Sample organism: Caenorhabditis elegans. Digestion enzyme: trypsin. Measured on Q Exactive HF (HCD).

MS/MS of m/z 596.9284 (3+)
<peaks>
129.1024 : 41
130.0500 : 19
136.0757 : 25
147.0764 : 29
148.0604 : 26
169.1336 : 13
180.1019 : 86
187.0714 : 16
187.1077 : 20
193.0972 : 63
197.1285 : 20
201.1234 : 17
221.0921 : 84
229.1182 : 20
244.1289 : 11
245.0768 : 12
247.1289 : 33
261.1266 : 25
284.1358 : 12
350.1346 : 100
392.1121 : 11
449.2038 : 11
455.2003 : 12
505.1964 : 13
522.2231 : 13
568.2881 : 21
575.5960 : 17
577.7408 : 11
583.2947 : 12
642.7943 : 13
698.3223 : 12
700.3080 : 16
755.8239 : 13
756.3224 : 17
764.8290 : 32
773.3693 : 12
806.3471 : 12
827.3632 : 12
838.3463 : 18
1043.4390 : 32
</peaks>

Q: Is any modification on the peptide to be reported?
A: Yes, this peptide has oxidation on M2.

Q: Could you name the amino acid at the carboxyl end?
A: Q (glutamine).

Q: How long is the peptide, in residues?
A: Its length is 15 residues.

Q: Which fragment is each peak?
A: 147.0764 y1 +Q | 284.1358 y2 +H | 455.2003 y4 +GN | 583.2947 y5 +K | 698.3223 y6 +D | 827.3632 y7 +E | 1043.4390 y9 +SE | 522.2231 y9²⁺ | 642.7943 y11²⁺ +LQ | 700.3080 y12²⁺ +D | 764.8290 y13²⁺ +E | 838.3463 y14²⁺ +M[Oxidation] | 261.1266 b2 +LM[Oxidation] | 505.1964 b4 +ED | 130.0500 y1-NH3 | 577.7408 y10-NH3²⁺ | 755.8239 y13-H2O²⁺ | 756.3224 y13-NH3²⁺ | 806.3471 y14-CH4SO²⁺ | 197.1285 b2-CH4SO | 575.5960 precursor-CH4SO³⁺ | 392.1121 int. M[Oxidation]ED

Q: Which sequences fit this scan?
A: LM[Oxidation]EDLQSEEDKGNHQ - 0.99

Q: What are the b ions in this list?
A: b2 and b4.

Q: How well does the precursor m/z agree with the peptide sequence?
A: From the calculated m/z, 596.9283, an error of +0.1 ppm follows.